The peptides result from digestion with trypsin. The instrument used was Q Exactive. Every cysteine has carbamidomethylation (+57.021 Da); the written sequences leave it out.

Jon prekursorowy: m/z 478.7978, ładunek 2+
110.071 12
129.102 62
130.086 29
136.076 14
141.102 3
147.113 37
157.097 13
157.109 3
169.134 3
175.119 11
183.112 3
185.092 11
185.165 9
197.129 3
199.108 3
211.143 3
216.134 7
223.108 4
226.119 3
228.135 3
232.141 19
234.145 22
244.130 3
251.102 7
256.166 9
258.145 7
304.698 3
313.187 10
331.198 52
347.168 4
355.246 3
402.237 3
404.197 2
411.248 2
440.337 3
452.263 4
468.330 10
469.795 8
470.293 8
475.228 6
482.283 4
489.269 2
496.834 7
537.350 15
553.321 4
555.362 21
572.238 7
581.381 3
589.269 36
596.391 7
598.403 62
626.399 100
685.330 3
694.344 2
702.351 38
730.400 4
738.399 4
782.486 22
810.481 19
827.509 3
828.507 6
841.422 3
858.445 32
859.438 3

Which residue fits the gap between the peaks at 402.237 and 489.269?
The interval measures 87.032 and matches serine (S), residue mass 87.032.

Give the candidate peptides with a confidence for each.
RVVISAPSK
Confidence: 99%
Lower-ranked matches: none in contention

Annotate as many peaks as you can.
147.113 → y1
234.145 → y2
331.198 → y3
402.237 → y4
489.269 → y5
355.246 → b3
468.330 → b4
555.362 → b5
626.399 → b6
810.481 → b8
129.102 → y1-H2O
130.086 → y1-NH3
216.134 → y2-H2O
313.187 → y3-H2O
537.350 → b5-H2O
304.698 → b6-H2O^2
440.337 → a4
598.403 → a6
782.486 → a8
469.795 → p-H2O^2
157.097 → int. PS-CO
185.092 → int. PS
470.293 → p-H2O^2 isotope